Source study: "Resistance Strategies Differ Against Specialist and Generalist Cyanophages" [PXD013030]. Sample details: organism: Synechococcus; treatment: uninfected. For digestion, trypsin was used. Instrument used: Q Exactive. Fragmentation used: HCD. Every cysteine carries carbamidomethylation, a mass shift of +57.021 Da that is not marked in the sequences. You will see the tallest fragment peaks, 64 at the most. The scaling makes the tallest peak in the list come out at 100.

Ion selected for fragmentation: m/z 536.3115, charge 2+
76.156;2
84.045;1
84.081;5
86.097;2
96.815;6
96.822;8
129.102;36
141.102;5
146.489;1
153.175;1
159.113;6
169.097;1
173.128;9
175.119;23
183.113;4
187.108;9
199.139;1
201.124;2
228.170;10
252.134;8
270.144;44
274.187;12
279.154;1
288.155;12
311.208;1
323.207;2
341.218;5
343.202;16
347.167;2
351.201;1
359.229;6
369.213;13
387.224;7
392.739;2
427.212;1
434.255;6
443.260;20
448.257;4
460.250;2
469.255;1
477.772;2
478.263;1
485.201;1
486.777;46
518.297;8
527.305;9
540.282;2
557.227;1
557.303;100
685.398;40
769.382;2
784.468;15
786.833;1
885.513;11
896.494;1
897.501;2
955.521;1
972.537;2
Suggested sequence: VSTVKPLGDR
Probability correct: 99%
Close rivals: nothing close
Elemental formula: C46H82N14O15
Mass error: +0.0 ppm
Backbone bonds with an ion: 8 of 9
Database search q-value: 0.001
Precursor neutral mass: 1070.608 Da
Cleavage: one end was not made by the enzyme
Residues the ladder does not order: G8-D9
Labelled peaks: 557.303 (y5); 486.777 (y9^2+); 270.144 (b3-H2O); 685.398 (y6); 175.119 (y1); 443.260 (y8^2+); 343.202 (y6^2+); 784.468 (y7); 369.213 (b4-H2O); 288.155 (b3); 885.513 (y8); 228.170 (internal-VK); 527.305 (prec-H2O^2+); 187.108 (b2); 173.128 (internal-TV-CO); 387.224 (b4); 159.113 (a2); 434.255 (y8-H2O^2+); 359.229 (a4); 84.081 (Imm-K-NH3); 183.113 (internal-TV-H2O); 201.124 (internal-TV); 477.772 (y9-H2O^2+); 347.167 (y3); 86.097 (Imm-L/I); 972.537 (y9); 897.501 (b9); 460.250 (y4); 540.282 (y5-NH3); 392.739 (y7^2+); 169.097 (b2-H2O); 955.521 (y9-NH3); 279.154 (y5^2+); 478.263 (y9-NH3^2+)